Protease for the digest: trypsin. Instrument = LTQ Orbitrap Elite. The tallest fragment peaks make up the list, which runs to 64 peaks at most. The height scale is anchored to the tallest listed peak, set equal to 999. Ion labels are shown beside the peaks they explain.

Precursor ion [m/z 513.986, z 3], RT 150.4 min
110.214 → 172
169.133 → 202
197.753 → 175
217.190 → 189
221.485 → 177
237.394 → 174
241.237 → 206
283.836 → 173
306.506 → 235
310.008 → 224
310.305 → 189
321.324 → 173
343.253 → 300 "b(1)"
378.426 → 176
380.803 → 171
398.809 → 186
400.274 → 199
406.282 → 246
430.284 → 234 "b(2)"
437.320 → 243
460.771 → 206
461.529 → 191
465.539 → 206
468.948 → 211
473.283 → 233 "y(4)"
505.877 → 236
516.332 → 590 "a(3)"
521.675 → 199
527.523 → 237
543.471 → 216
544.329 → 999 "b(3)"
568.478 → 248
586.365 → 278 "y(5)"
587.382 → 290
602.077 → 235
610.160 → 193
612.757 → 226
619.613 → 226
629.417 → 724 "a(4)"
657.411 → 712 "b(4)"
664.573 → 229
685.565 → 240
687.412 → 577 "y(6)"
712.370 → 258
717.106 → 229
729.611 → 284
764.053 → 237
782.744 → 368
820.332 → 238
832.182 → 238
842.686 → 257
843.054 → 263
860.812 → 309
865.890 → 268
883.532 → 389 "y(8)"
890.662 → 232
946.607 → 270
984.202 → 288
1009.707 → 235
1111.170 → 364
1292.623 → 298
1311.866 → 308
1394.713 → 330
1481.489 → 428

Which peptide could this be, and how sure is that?
(+229.16)-LSNIPVTIIQGR
Est. probability: 99%

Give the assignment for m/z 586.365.
m/z: 586.365 | Ion: y(5) | Description: the last 5 residues (IIQGR), charge 1+

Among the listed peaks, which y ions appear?
y4, y5, y6 and y8.